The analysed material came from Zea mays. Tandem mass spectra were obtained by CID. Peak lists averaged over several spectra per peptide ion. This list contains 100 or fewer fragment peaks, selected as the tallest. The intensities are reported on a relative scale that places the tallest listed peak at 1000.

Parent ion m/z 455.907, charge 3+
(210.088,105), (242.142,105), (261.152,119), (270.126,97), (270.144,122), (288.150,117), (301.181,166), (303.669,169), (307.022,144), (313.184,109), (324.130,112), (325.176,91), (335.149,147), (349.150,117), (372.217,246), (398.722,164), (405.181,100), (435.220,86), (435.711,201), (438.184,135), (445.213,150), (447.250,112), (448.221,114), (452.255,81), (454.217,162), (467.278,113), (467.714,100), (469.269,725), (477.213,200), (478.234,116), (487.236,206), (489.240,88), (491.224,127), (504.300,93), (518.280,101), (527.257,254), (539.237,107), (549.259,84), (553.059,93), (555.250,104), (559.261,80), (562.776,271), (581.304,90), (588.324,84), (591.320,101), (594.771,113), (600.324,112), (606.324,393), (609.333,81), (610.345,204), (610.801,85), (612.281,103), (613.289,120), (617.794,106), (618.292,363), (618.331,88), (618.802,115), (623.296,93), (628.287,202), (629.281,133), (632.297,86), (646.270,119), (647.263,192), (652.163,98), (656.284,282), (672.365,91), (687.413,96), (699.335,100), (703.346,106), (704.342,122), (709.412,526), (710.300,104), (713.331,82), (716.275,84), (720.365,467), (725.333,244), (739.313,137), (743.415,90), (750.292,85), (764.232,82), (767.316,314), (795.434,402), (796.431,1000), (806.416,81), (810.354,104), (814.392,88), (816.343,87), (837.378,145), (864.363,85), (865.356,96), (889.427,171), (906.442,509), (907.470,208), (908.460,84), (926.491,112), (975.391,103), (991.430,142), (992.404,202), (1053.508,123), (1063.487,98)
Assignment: LQAFWNHPAGPK (prob. 0.99)
Mods: none; Formula: C65H92N18O15; Explained intensity: 29%
Fragment assignments: 469.27 = y5 | 906.44 = y8 | 720.37 = y7 | 606.32 = y6 | 618.29 = y11-17^2 | 562.78 = y10^2 | 527.26 = y9^2 | 372.22 = y4 | 303.67 = y6^2 | 301.18 = y3 | 445.21 = y8-17^2 | 438.18 = int. WNH | 1053.51 = y9 | 349.15 = int. NHP | 618.80 = y11-17^2 isotope | 313.18 = b3 | 703.35 = y7-17 | 242.14 = b2 | 405.18 = int. AFW